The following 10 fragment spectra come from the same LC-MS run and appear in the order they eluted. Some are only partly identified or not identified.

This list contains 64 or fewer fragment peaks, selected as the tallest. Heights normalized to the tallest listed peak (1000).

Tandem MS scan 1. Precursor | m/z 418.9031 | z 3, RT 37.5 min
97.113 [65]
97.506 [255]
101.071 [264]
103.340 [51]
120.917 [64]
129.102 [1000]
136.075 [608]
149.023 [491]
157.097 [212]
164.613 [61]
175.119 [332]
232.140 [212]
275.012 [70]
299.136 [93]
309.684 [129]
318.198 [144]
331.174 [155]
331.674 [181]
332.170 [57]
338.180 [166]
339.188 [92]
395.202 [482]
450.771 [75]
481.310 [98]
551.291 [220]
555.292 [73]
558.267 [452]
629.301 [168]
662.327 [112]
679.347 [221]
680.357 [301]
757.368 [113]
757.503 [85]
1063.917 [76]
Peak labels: {"175.119": "y1", "232.140": "y2", "395.202": "y3", "558.267": "y4", "629.301": "y5", "757.368": "y6", "129.102": "b2^2", "555.292": "y9-NH3^2", "481.310": "b4-NH3", "101.071": "Q immonium", "136.075": "Y immonium"}
First choice: KKLQQAYYGR
Probability: 99%
Measured neutral mass: 1253.687 Da

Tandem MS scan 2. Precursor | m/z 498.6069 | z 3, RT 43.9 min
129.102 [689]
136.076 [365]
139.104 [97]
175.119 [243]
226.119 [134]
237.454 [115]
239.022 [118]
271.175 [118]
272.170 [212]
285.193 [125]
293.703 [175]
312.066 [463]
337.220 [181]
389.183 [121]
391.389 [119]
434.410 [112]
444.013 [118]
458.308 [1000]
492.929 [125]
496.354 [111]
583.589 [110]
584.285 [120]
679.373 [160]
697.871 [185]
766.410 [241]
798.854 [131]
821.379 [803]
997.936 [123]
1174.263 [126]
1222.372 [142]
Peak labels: {"175.119": "y1", "458.308": "y4", "293.703": "y5^2", "337.220": "y6^2", "697.871": "y12^2", "821.379": "b7", "271.175": "y2-NH3", "285.193": "y5-NH3^2", "492.929": "prec-NH3^3", "136.076": "Y immonium"}
First choice: VYRETGDSKGIIR
Probability: 90%
Organism: Trypanosoma cruzi | Measured neutral mass: 1492.799 Da

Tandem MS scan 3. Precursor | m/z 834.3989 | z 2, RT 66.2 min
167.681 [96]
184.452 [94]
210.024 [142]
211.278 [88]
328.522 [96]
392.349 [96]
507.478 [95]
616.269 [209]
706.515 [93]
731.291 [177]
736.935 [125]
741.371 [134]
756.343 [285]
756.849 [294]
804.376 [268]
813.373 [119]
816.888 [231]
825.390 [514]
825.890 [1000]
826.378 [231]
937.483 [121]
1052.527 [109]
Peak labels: {"937.483": "y8", "1052.527": "y9", "741.371": "y13^2", "616.269": "b6", "731.291": "b7", "825.390": "prec-H2O^2", "825.890": "prec-NH3^2"}
First choice: ADRASDDAGFFSRPR
Probability: 60%
Alternatives: something unlisted 40%
Measured neutral mass: 1666.783 Da

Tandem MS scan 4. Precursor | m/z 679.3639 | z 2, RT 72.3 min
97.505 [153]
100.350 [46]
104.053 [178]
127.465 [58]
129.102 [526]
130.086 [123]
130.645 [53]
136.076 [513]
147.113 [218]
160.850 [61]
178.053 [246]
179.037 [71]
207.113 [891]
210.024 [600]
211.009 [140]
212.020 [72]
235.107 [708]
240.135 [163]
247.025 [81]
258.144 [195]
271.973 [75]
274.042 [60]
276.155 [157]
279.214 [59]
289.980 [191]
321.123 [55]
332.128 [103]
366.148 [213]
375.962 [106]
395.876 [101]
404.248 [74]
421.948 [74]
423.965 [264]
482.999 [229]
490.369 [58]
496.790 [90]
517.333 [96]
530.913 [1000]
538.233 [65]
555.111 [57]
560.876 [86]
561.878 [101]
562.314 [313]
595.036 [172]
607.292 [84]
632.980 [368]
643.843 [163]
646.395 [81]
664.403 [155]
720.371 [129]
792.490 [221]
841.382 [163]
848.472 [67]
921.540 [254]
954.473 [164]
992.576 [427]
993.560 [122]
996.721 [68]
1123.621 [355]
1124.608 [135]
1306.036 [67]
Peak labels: {"147.113": "y1", "276.155": "y2", "404.248": "y3", "517.333": "y4", "664.403": "y5", "792.490": "y6", "921.540": "y7", "992.576": "y8", "496.790": "y8^2", "1123.621": "y9", "562.314": "y9^2", "643.843": "y10^2", "235.107": "b2", "366.148": "b3", "841.382": "b7", "954.473": "b8", "129.102": "y1-H2O", "130.086": "y1-NH3", "258.144": "y2-H2O", "646.395": "y5-H2O", "207.113": "a2", "332.128": "internal MAE", "104.053": "M immonium", "136.076": "Y immonium"}
First choice: AYMAEKFLKEK
Probability: 99%
Measured neutral mass: 1356.713 Da

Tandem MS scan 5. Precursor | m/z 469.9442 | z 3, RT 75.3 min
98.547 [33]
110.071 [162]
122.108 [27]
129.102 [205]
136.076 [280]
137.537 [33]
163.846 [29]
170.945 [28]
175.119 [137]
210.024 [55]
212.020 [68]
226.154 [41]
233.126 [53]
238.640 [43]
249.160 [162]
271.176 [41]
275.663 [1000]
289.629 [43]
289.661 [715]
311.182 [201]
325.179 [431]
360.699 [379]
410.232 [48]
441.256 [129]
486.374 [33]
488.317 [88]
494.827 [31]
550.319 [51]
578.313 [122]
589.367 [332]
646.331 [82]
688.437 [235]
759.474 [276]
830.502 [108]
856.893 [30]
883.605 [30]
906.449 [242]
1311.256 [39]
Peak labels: {"175.119": "y1", "488.317": "y4", "589.367": "y5", "688.437": "y6", "759.474": "y7", "830.502": "y8", "441.256": "b5", "578.313": "b6", "289.661": "b6^2", "325.179": "b7^2", "360.699": "b8^2", "410.232": "b9^2", "271.176": "y2-NH3", "550.319": "a6", "110.071": "H immonium"}
First choice: GRGIGHAAVTSILR
Probability: 99%
Measured neutral mass: 1406.811 Da

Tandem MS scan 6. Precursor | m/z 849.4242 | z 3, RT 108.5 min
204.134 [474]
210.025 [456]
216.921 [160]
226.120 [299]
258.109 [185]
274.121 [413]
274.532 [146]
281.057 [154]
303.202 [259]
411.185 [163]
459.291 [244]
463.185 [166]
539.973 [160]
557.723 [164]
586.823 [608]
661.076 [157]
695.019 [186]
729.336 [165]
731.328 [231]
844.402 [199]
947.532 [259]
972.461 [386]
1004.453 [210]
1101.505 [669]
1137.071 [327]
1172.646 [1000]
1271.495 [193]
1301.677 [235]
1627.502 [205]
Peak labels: {"204.134": "y2", "303.202": "y3", "459.291": "y5", "947.532": "y9", "1172.646": "y11", "586.823": "y11^2", "1301.677": "y12", "1137.071": "y22^2", "274.121": "b2", "729.336": "b7", "226.120": "internal PQ", "258.109": "internal QE"}
First choice: LC[Carbamidomethyl]PPSSSSSTLQEPQFQNVGVVGK
Probability: 90%
Organism: Trypanosoma cruzi | Measured neutral mass: 2545.251 Da

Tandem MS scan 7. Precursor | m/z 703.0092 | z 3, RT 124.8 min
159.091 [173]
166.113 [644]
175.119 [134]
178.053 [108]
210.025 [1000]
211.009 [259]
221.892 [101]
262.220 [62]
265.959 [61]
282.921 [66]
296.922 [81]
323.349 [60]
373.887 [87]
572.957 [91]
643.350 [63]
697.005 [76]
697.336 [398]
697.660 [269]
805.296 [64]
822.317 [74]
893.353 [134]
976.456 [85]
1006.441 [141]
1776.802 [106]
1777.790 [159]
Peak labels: {"175.119": "y1", "166.113": "y2^2", "643.350": "y10^2", "572.957": "y13^3", "822.317": "b6", "893.353": "b7", "1006.441": "b8", "1776.802": "b14", "805.296": "b6-NH3", "697.005": "prec-H2O^3", "697.336": "prec-NH3^3", "159.091": "W immonium", "1777.790": "b14 isotope"}
First choice: QFDRC[Carbamidomethyl]DAIWQELVDRR
Probability: 90%
Measured neutral mass: 2106.006 Da

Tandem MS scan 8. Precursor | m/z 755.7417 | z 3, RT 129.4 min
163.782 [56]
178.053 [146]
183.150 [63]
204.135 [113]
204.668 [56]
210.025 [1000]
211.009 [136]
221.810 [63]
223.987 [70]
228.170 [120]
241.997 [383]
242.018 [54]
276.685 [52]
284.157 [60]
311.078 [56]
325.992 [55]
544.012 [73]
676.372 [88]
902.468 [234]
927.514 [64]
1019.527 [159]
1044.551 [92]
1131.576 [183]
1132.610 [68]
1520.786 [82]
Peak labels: {"204.135": "y2", "1044.551": "y9", "1131.576": "y10", "1520.786": "y13", "902.468": "y16^2", "1019.527": "y18^2", "228.170": "b2", "284.157": "internal PSV"}
First choice: VKSFPSVFELSSPSRWNIGK
Probability: 90%
Measured neutral mass: 2264.203 Da

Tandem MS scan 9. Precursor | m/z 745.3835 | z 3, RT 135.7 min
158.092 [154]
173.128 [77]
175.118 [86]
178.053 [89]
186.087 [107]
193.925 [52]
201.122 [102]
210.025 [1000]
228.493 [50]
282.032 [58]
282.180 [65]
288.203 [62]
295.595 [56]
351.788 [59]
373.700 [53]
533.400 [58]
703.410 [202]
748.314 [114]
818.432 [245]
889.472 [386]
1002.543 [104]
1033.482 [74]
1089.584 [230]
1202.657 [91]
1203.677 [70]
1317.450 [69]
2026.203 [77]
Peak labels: {"175.118": "y1", "288.203": "y2", "703.410": "y6", "818.432": "y7", "889.472": "y8", "1002.543": "y9", "1089.584": "y10", "1202.657": "y11", "186.087": "b2", "158.092": "a2", "173.128": "internal LS-CO", "201.122": "internal LS"}
First choice: NAPSEASFEVLSLADSQSLLR
Probability: 90%
Measured neutral mass: 2233.129 Da

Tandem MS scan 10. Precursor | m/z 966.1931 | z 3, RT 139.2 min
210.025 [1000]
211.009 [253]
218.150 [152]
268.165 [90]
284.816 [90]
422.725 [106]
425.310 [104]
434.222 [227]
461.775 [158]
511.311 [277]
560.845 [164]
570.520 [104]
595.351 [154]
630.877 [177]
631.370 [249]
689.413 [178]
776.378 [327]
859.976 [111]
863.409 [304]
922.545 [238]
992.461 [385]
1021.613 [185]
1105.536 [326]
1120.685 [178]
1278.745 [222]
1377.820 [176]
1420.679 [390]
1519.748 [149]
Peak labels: {"218.150": "y2", "434.222": "y4", "776.378": "y8", "863.409": "y9", "992.461": "y10", "1105.536": "y11", "1420.679": "y14", "1519.748": "y15", "922.545": "b9", "461.775": "b9^2", "1021.613": "b10", "511.311": "b10^2", "1120.685": "b11", "560.845": "b11^2", "1278.745": "b13", "1377.820": "b14", "689.413": "b14^2", "595.351": "b12-H2O^2", "630.877": "b13-H2O^2", "631.370": "b13-NH3^2"}
First choice: RLATPVQGVVVSAVVSDLLESGADVSEAK
Probability: 90%
Measured neutral mass: 2895.557 Da

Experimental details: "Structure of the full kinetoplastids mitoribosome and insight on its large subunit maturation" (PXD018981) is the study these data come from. Species in the dataset: Leishmania tarentolae and Trypanosoma cruzi cruzi. Peptides were generated by digestion with trypsin. Data acquired on Q Exactive.